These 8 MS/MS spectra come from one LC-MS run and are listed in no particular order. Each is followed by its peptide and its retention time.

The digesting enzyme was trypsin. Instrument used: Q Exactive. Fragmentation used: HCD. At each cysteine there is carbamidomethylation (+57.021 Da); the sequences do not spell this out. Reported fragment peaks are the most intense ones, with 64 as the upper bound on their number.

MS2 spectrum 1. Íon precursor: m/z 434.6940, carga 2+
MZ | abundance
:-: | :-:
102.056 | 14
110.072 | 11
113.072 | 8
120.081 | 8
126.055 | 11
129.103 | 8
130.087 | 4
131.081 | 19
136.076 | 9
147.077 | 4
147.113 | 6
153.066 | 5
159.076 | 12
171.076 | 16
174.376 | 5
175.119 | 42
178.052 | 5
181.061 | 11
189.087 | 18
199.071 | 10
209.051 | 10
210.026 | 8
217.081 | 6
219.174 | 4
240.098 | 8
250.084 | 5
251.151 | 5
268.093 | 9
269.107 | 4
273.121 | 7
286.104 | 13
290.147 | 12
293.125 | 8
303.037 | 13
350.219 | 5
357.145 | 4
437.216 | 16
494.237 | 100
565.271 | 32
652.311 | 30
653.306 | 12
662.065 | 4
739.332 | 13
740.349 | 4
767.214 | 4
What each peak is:
175.119 → y1
290.147 → y2
437.216 → y3
494.237 → y4
565.271 → y5
652.311 → y6
739.332 → y7
217.081 → b2
273.121 → y2-NH3
199.071 → b2-H2O
286.104 → b3-H2O
357.145 → b4-H2O
102.056 → a1
189.087 → a2
131.081 → int(SA-CO)
159.076 → int(SA)
120.081 → Imm-F
Interpretation: ESSAGFDR (high)
tR = 27.0 min

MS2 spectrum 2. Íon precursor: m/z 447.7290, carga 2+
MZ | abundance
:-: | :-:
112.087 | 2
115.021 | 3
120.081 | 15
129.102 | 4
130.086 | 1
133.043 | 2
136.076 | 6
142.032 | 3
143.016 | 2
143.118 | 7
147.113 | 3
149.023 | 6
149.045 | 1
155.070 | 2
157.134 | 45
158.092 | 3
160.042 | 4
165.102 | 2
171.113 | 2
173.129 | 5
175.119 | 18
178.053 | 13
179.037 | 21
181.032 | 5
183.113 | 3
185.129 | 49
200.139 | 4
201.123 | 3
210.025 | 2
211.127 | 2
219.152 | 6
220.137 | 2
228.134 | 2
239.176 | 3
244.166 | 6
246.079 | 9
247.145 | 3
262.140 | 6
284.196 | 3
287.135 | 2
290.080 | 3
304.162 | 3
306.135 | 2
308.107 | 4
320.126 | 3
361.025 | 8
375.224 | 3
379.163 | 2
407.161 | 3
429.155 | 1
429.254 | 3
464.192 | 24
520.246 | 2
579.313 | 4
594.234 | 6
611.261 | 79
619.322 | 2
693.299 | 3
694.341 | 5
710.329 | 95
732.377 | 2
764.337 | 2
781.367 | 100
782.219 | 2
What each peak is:
175.119 → y1
304.162 → y2
464.192 → y3
611.261 → y4
306.135 → y4++
710.329 → y5
781.367 → y6
185.129 → b2
284.196 → b3
158.092 → y1-NH3
287.135 → y2-NH3
594.234 → y4-NH3
693.299 → y5-NH3
764.337 → y6-NH3
157.134 → a2
143.118 → int(AV-CO)
171.113 → int(AV)
247.145 → int(VF)
290.080 → int(CE)
308.107 → int(FC)
112.087 → Imm-R-NH3
120.081 → Imm-F
133.043 → Imm-C(cam)
Interpretation: IAVFCER (high)
tR = 37.8 min

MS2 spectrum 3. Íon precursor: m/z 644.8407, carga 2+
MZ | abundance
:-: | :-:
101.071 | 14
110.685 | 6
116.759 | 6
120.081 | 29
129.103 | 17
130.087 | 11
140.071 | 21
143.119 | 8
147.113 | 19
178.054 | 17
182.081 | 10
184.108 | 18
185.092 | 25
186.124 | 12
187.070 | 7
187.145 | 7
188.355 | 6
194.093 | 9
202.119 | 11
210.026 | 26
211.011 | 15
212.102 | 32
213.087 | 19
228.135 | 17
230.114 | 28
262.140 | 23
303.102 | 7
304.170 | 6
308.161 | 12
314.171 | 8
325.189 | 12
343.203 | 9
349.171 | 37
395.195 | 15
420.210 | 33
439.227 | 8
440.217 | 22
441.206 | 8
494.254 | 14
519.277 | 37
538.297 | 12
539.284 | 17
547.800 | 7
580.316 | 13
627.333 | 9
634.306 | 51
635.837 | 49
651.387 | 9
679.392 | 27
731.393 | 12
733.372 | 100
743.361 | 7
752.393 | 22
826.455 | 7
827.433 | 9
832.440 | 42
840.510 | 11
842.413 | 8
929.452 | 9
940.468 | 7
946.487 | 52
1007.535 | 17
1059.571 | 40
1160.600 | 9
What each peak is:
147.113 → y1
262.140 → y2
349.171 → y3
420.210 → y4
519.277 → y5
634.306 → y6
733.372 → y7
832.440 → y8
946.487 → y9
1059.571 → y10
230.114 → b2
343.203 → b3
129.103 → y1-H2O
130.087 → y1-NH3
929.452 → y9-NH3
212.102 → b2-H2O
213.087 → b2-NH3
325.189 → b3-H2O
439.227 → b4-H2O
440.217 → b4-NH3
538.297 → b5-H2O
539.284 → b5-NH3
752.393 → b7-H2O
101.071 → a1
202.119 → a2
635.837 → precursor-H2O++
228.135 → int(LN)
314.171 → int(VVD)
Interpretation: QTLNVVDVASDK (high)
tR = 40.8 min

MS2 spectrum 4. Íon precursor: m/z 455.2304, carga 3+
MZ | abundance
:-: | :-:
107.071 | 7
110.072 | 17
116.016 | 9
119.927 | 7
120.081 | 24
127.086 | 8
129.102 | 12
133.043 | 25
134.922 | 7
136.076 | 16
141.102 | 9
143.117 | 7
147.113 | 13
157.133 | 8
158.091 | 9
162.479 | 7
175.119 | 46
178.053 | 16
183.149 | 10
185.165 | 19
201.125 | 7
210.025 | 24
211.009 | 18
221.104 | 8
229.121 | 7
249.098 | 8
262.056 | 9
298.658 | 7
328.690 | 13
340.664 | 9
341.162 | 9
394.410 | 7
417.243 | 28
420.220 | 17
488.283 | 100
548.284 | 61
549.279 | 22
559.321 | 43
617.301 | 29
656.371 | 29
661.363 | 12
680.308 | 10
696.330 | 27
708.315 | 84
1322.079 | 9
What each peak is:
175.119 → y1
417.243 → y3
488.283 → y4
559.321 → y5
656.371 → y6
328.690 → y6++
548.284 → b4
708.315 → b5
158.091 → y1-NH3
133.043 → Imm-C(cam)
136.076 → Imm-Y
Interpretation: YRLDCPAALER (high)
tR = 36.8 min

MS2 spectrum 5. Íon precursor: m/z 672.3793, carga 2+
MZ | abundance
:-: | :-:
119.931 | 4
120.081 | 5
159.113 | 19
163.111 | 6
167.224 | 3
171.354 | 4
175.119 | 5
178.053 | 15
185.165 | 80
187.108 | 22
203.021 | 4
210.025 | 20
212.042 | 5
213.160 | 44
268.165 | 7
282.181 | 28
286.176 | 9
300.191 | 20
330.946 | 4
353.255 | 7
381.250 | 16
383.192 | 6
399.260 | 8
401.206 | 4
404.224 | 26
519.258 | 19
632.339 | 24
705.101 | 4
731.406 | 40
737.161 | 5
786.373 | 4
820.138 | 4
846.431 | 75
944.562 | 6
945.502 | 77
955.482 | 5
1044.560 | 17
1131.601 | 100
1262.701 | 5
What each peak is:
175.119 → y1
404.224 → y3
519.258 → y4
632.339 → y5
731.406 → y6
846.431 → y7
945.502 → y8
1044.560 → y9
1131.601 → y10
213.160 → b2
300.191 → b3
399.260 → b4
282.181 → b3-H2O
381.250 → b4-H2O
185.165 → a2
159.113 → int(VS-CO)
187.108 → int(VS)
268.165 → int(VSV-H2O)
286.176 → int(VSV)
401.206 → int(SVVD)
Interpretation: LVSVVDVIDQTR (high)
tR = 53.2 min

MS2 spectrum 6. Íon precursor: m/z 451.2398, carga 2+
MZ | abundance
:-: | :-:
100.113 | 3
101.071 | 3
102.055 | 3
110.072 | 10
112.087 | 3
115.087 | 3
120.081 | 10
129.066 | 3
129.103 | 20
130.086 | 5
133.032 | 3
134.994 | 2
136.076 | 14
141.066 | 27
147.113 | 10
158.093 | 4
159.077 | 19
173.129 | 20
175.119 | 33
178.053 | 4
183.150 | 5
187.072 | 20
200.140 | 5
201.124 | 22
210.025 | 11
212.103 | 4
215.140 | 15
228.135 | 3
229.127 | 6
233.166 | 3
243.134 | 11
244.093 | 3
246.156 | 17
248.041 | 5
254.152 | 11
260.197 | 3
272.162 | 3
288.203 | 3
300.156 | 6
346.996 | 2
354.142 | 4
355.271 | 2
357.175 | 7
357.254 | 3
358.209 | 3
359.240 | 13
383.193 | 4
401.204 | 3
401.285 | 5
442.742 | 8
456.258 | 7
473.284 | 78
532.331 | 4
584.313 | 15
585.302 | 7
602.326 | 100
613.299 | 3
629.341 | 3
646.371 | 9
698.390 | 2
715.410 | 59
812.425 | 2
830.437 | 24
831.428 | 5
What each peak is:
175.119 → y1
246.156 → y2
359.240 → y3
473.284 → y4
602.326 → y5
715.410 → y6
358.209 → y6++
830.437 → y7
187.072 → b2
300.156 → b3
158.093 → y1-NH3
229.127 → y2-NH3
456.258 → y4-NH3
584.313 → y5-H2O
585.302 → y5-NH3
698.390 → y6-NH3
812.425 → y7-H2O
159.077 → a2
272.162 → a3
200.140 → int(NI-CO)
215.140 → int(LE-CO)
228.135 → int(NI)
243.134 → int(LE)
244.093 → int(EN)
357.175 → int(LEN)
102.055 → Imm-E
112.087 → Imm-R-NH3
Interpretation: ADLENIAR (high)
tR = 35.2 min

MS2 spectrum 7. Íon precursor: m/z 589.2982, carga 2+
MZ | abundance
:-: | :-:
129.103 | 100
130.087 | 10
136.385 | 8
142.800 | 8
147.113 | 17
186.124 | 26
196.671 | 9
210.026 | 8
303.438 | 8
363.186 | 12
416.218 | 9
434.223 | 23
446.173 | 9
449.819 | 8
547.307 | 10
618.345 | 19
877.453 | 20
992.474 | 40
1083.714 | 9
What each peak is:
147.113 → y1
363.186 → y3
434.223 → y4
547.307 → y5
618.345 → y6
877.453 → y8
992.474 → y9
186.124 → b2
129.103 → y1-H2O
130.087 → y1-NH3
416.218 → y4-H2O
446.173 → int(DCVA)
Interpretation: GKDCVAIATDK (high)
tR = 27.3 min

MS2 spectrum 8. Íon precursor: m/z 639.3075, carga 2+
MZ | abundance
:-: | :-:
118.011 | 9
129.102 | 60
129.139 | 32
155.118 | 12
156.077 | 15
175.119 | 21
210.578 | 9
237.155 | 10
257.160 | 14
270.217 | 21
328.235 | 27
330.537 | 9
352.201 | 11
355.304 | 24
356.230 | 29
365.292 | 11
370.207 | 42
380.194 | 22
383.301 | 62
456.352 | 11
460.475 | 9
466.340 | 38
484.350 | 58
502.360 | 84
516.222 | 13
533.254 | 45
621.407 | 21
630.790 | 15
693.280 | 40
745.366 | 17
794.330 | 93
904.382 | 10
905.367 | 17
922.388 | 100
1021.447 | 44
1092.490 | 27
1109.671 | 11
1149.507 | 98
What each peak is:
175.119 → y1
533.254 → y4
693.280 → y5
794.330 → y6
922.388 → y7
1021.447 → y8
1092.490 → y9
1149.507 → y10
257.160 → b3
356.230 → b4
745.366 → b7
516.222 → y4-NH3
904.382 → y7-H2O
905.367 → y7-NH3
328.235 → a4
630.790 → precursor-NH3++
Interpretation: KGAVQTCPTCR (high)
tR = 24.5 min